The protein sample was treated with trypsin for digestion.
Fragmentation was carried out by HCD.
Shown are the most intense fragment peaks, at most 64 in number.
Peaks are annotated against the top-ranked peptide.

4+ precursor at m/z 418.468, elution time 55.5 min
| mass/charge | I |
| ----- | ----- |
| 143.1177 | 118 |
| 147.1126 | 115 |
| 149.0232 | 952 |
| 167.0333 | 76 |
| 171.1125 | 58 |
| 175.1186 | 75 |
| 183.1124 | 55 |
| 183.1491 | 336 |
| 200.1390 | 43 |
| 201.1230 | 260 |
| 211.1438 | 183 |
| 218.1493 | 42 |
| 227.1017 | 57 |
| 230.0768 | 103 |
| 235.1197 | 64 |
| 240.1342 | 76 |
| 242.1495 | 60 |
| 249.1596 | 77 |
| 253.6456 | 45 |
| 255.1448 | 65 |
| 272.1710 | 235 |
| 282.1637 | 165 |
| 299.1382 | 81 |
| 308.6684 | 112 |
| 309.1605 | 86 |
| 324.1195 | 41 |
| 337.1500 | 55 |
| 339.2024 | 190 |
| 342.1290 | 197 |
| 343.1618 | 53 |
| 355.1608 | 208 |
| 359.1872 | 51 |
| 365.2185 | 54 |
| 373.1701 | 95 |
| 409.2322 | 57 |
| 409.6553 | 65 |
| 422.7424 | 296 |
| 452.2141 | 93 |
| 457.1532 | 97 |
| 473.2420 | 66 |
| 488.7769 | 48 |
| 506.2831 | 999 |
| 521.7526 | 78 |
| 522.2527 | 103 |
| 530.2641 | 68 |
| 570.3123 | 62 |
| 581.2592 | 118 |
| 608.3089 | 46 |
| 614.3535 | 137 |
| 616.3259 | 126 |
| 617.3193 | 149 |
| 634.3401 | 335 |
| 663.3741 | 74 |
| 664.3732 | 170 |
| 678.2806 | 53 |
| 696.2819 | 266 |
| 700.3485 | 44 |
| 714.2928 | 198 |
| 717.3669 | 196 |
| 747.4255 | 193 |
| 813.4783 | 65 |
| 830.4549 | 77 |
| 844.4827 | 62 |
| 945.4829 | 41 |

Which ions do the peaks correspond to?
y(1) (175.1186) | IP-28 internal (183.1491) | IP internal (211.1438) | b(4)-17^2+ (227.1017) | PH internal (235.1197) | b(2)-18 (240.1342) | LQ internal (242.1495) | y(4)^2+ (253.6456) | y(2)-17 (255.1448) | y(2) (272.1710) | y(7)^3+ (282.1637) | y(5)-17^2+ (309.1605) | DPE-18 internal (324.1195) | PLQ internal (339.2024) | DPE internal (342.1290) | b(3)-18 (355.1608) | b(3) (373.1701) | y(3) (409.2322) | y(7)^2+ (422.7424) | b(4)-18 (452.2141) | DPED internal (457.1532) | y(4) (506.2831) | b(5)-18 (581.2592) | y(5)-17 (617.3193) | y(5) (634.3401) | b(6)-18 (696.2819) | b(12)^2+ (700.3485) | b(6) (714.2928) | y(6) (747.4255) | y(7) (844.4827)

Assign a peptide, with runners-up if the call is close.
EKDPEDIPLQPHPR (99%)

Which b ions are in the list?
b3, b6 and b12.

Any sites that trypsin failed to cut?
The enzyme failed to cut after K2, giving a count of 1.

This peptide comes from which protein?
TIGR03545 family protein (B9G79_04545, A0A1Z3N5Z5, Bdellovibrio bacteriovorus), residues 347 to 360.